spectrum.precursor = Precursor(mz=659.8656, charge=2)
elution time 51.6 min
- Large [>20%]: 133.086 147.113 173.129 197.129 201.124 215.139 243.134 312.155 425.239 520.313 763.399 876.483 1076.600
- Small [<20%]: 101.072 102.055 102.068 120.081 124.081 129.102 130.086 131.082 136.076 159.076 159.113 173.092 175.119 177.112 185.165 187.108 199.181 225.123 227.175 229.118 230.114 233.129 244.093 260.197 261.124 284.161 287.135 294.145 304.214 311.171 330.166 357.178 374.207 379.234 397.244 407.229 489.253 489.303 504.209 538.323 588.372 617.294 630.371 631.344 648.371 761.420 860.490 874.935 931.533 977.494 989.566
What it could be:
- ELSLLDQPYIK [confident]
Modified residues: none
Error: -1.0 ppm
Cleavages seen: 8 of 10
Source protein: Elongation factor Ts (tsf, P74070)
Residues: 156-166
Matched peaks:
147.113  y1
260.197  y2
520.313  y4
648.371  y5
763.399  y6
876.483  y7
989.566  y8
1076.600  y9
243.134  b2
330.166  b3
129.102  y1-H2O
130.086  y1-NH3
631.344  y5-NH3
225.123  b2-H2O
312.155  b3-H2O
425.239  b4-H2O
538.323  b5-H2O
102.055  a1
215.139  a2
173.129  int. LS-CO
199.181  int. LL-CO
201.124  int. LS
227.175  int. LL
229.118  int. LD
233.129  int. PY-CO
244.093  int. DQ
261.124  int. PY
357.178  int. LDQ
374.207  int. PYI
504.209  int. DQPY
101.072  Q immonium
136.076  Y immonium

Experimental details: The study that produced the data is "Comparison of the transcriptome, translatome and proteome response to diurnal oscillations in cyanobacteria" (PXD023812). The sample originates from Synechocystis sp. PCC 6803 substr. GT-I. Conditions of this sample: strain: PCC 6803 substrain GT-I; material: cells; medium: BG-11; setting: turbidostat photobioreactor, artificial day-night light regime, 7% CO2. Proteolytic enzyme: trypsin. Fragment spectra were generated by HCD and measured on Q Exactive HF.